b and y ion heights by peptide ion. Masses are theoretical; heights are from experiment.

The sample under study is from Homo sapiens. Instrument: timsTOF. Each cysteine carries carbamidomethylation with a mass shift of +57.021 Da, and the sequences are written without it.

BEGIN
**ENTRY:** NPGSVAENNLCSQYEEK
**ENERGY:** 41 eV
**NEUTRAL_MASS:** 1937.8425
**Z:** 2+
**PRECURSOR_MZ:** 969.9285
│ mz │ Abundance │ label │
│ 455.22 │ 100 │ b5+ │
│ 356.16 │ 91 │ b4+ │
│ 405.20 │ 59 │ y3+ │
│ 996.47 │ 58 │ b10+ │
│ 943.38 │ 55 │ y7+ │
│ 212.10 │ 53 │ b2+ │
│ 655.30 │ 46 │ b7+ │
│ 1484.63 │ 45 │ y12+ │
│ 696.32 │ 41 │ y5+ │
│ 1156.51 │ 39 │ b11+ │
│ 783.35 │ 37 │ y6+ │
│ 1413.60 │ 33 │ y11+ │
│ 1170.51 │ 30 │ y9+ │
│ 769.35 │ 26 │ b8+ │
│ 1056.47 │ 25 │ y8+ │
│ 526.26 │ 24 │ b6+ │
│ 568.26 │ 23 │ y4+ │
│ 276.16 │ 23 │ y2+ │
│ 1284.55 │ 20 │ y10+ │
END

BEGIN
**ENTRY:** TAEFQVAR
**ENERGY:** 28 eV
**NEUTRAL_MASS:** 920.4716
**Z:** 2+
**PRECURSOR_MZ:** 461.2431
│ mz │ Abundance │ label │
│ 820.43 │ 100 │ y7+ │
│ 302.13 │ 85 │ b3+ │
│ 749.39 │ 81 │ y6+ │
│ 620.35 │ 51 │ y5+ │
│ 473.28 │ 37 │ y4+ │
END

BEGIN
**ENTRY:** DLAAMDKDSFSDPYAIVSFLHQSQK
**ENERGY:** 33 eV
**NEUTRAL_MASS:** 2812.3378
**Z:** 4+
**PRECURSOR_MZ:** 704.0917
│ mz │ Abundance │ label │
│ 300.16 │ 100 │ b3+ │
│ 974.51 │ 93 │ y8+ │
│ 487.76 │ 71 │ y8++ │
│ 444.24 │ 68 │ y7++ │
│ 860.44 │ 64 │ y15++ │
│ 229.12 │ 55 │ b2+ │
│ 537.29 │ 55 │ y9++ │
│ 627.32 │ 47 │ y5+ │
│ 816.92 │ 47 │ y14++ │
│ 430.69 │ 43 │ b8++ │
│ 1073.57 │ 40 │ y9+ │
│ 1099.05 │ 38 │ y19++ │
│ 933.97 │ 35 │ y16++ │
│ 617.26 │ 33 │ b6+ │
│ 1035.00 │ 33 │ y18++ │
│ 759.41 │ 33 │ y13++ │
│ 593.83 │ 32 │ y10++ │
│ 547.74 │ 31 │ b10++ │
│ 740.40 │ 30 │ y6+ │
│ 362.20 │ 30 │ y3+ │
│ 502.23 │ 29 │ b5+ │
│ 887.47 │ 28 │ y7+ │
│ 1094.48 │ 28 │ b10+ │
│ 1186.66 │ 24 │ y10+ │
│ 490.26 │ 24 │ y4+ │
│ 371.19 │ 19 │ b4+ │
│ 629.35 │ 19 │ y11++ │
│ 1257.69 │ 19 │ y11+ │
│ 710.88 │ 17 │ y12++ │
│ 860.38 │ 17 │ b8+ │
│ 1296.54 │ 17 │ b12+ │
│ 947.41 │ 14 │ b9+ │
END

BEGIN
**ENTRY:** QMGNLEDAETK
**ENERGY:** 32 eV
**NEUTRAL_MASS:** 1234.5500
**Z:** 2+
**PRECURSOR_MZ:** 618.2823
│ mz │ Abundance │ label │
│ 976.46 │ 100 │ y9+ │
│ 248.16 │ 50 │ y2+ │
│ 544.25 │ 48 │ b5+ │
│ 919.44 │ 43 │ y8+ │
│ 563.27 │ 42 │ y5+ │
│ 431.17 │ 40 │ b4+ │
│ 692.31 │ 36 │ y6+ │
│ 805.39 │ 34 │ y7+ │
│ 673.30 │ 25 │ b6+ │
│ 448.24 │ 20 │ y4+ │
│ 260.11 │ 19 │ b2+ │
END

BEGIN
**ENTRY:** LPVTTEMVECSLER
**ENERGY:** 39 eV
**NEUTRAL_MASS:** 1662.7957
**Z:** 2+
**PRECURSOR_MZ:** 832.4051
│ mz │ Abundance │ label │
│ 793.35 │ 100 │ y6+ │
│ 211.14 │ 54 │ b2+ │
│ 892.42 │ 52 │ y7+ │
│ 641.35 │ 52 │ b6+ │
│ 512.31 │ 48 │ b5+ │
│ 772.39 │ 43 │ b7+ │
│ 1023.46 │ 43 │ y8+ │
│ 504.28 │ 42 │ y4+ │
│ 1152.50 │ 34 │ y9+ │
│ 1453.67 │ 34 │ y12+ │
│ 871.46 │ 27 │ b8+ │
│ 1354.60 │ 26 │ y11+ │
│ 1253.55 │ 24 │ y10+ │
│ 304.16 │ 24 │ y2+ │
│ 664.31 │ 24 │ y5+ │
│ 1160.53 │ 23 │ b10+ │
│ 417.25 │ 23 │ y3+ │
│ 310.21 │ 20 │ b3+ │
│ 411.26 │ 20 │ b4+ │
│ 1247.56 │ 13 │ b11+ │
END

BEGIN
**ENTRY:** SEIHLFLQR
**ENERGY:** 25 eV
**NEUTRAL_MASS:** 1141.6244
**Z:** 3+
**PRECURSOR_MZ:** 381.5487
│ mz │ Abundance │ label │
│ 528.30 │ 100 │ y8++ │
│ 303.18 │ 75 │ y2+ │
│ 813.47 │ 73 │ y6+ │
│ 407.24 │ 71 │ y6++ │
│ 563.33 │ 46 │ y4+ │
│ 416.26 │ 40 │ y3+ │
│ 676.41 │ 36 │ y5+ │
│ 727.38 │ 30 │ b6+ │
END

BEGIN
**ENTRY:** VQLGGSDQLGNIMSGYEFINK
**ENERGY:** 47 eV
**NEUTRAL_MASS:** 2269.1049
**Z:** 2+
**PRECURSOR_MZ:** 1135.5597
│ mz │ Abundance │ label │
│ 957.47 │ 100 │ y8+ │
│ 657.32 │ 92 │ b7+ │
│ 785.38 │ 75 │ b8+ │
│ 521.31 │ 74 │ y4+ │
│ 955.48 │ 65 │ b10+ │
│ 228.13 │ 63 │ b2+ │
│ 870.44 │ 56 │ y7+ │
│ 1372.66 │ 55 │ y12+ │
│ 542.29 │ 51 │ b6+ │
│ 1069.53 │ 48 │ b11+ │
│ 1182.61 │ 47 │ b12+ │
│ 813.41 │ 44 │ y6+ │
│ 455.26 │ 42 │ b5+ │
│ 341.22 │ 39 │ b3+ │
│ 650.35 │ 39 │ y5+ │
│ 898.46 │ 39 │ b9+ │
│ 1315.64 │ 36 │ y11+ │
│ 374.24 │ 34 │ y3+ │
│ 261.16 │ 32 │ y2+ │
│ 1485.74 │ 32 │ y13+ │
│ 1088.51 │ 31 │ y9+ │
│ 398.24 │ 26 │ b4+ │
│ 1201.59 │ 15 │ y10+ │
END

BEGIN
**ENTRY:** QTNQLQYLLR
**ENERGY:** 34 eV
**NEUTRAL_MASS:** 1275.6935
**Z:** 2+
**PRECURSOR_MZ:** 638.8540
│ mz │ Abundance │ label │
│ 805.49 │ 100 │ y6+ │
│ 288.20 │ 90 │ y2+ │
│ 344.16 │ 86 │ b3+ │
│ 472.22 │ 85 │ b4+ │
│ 401.29 │ 75 │ y3+ │
│ 1047.59 │ 61 │ y8+ │
│ 876.42 │ 60 │ b7+ │
│ 1148.64 │ 52 │ y9+ │
│ 933.55 │ 51 │ y7+ │
│ 564.35 │ 45 │ y4+ │
│ 585.30 │ 36 │ b5+ │
│ 692.41 │ 36 │ y5+ │
│ 713.36 │ 34 │ b6+ │
END

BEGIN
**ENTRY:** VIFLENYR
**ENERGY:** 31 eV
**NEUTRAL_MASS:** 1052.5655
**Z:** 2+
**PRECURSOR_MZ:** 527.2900
│ mz │ Abundance │ label │
│ 841.42 │ 100 │ y6+ │
│ 694.35 │ 26 │ y5+ │
│ 581.27 │ 25 │ y4+ │
│ 452.23 │ 9 │ y3+ │
│ 954.50 │ 7 │ y7+ │
│ 213.16 │ 4 │ b2+ │
│ 360.23 │ 4 │ b3+ │
│ 338.18 │ 4 │ y2+ │
END

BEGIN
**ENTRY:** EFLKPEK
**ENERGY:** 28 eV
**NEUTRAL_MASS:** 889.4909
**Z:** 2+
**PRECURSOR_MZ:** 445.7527
│ mz │ Abundance │ label │
│ 373.21 │ 100 │ y3+ │
│ 501.30 │ 63 │ y4+ │
│ 276.16 │ 48 │ y2+ │
│ 614.39 │ 38 │ y5+ │
│ 518.30 │ 32 │ b4+ │
│ 744.39 │ 31 │ b6+ │
│ 615.35 │ 27 │ b5+ │
│ 390.20 │ 19 │ b3+ │
│ 277.12 │ 17 │ b2+ │
│ 761.46 │ 15 │ y6+ │
END

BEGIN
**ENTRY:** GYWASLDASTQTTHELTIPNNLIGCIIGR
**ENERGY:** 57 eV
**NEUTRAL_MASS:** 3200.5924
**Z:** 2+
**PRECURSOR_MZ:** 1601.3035
│ mz │ Abundance │ label │
│ 1648.72 │ 100 │ b15+ │
│ 951.42 │ 89 │ b9+ │
│ 1226.67 │ 61 │ y11+ │
│ 1015.57 │ 48 │ y9+ │
│ 1440.80 │ 47 │ y13+ │
END

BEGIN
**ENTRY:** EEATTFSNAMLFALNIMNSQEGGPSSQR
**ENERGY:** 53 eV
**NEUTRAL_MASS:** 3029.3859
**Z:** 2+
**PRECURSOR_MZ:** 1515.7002
│ mz │ Abundance │ label │
│ 631.32 │ 100 │ y6+ │
│ 1146.51 │ 50 │ y11+ │
│ 1688.80 │ 45 │ y16+ │
│ 390.21 │ 38 │ y3+ │
│ 1277.55 │ 37 │ y12+ │
│ 817.38 │ 28 │ y8+ │
│ 1195.53 │ 28 │ b11+ │
│ 688.34 │ 24 │ y7+ │
│ 1032.47 │ 17 │ y10+ │
END

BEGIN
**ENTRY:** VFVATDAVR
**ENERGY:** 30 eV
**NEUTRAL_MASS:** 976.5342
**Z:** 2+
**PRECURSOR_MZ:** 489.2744
│ mz │ Abundance │ label │
│ 632.34 │ 100 │ y6+ │
│ 878.47 │ 82 │ y8+ │
│ 731.40 │ 68 │ y7+ │
│ 633.32 │ 51 │ b6+ │
│ 345.22 │ 45 │ y3+ │
│ 460.25 │ 33 │ y4+ │
│ 561.30 │ 30 │ y5+ │
│ 247.14 │ 16 │ b2+ │
│ 803.43 │ 12 │ b8+ │
END

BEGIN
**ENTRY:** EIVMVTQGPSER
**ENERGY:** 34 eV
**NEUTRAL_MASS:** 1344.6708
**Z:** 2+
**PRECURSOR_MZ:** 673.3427
│ mz │ Abundance │ label │
│ 774.37 │ 100 │ y7+ │
│ 488.25 │ 83 │ y4+ │
│ 304.16 │ 80 │ y2+ │
│ 545.27 │ 80 │ y5+ │
│ 955.49 │ 71 │ b9+ │
│ 673.33 │ 66 │ y6+ │
│ 342.20 │ 51 │ b3+ │
│ 473.24 │ 42 │ b4+ │
│ 801.42 │ 39 │ b7+ │
│ 1004.48 │ 36 │ y9+ │
│ 673.36 │ 35 │ b6+ │
│ 1103.55 │ 35 │ y10+ │
│ 873.44 │ 30 │ y8+ │
END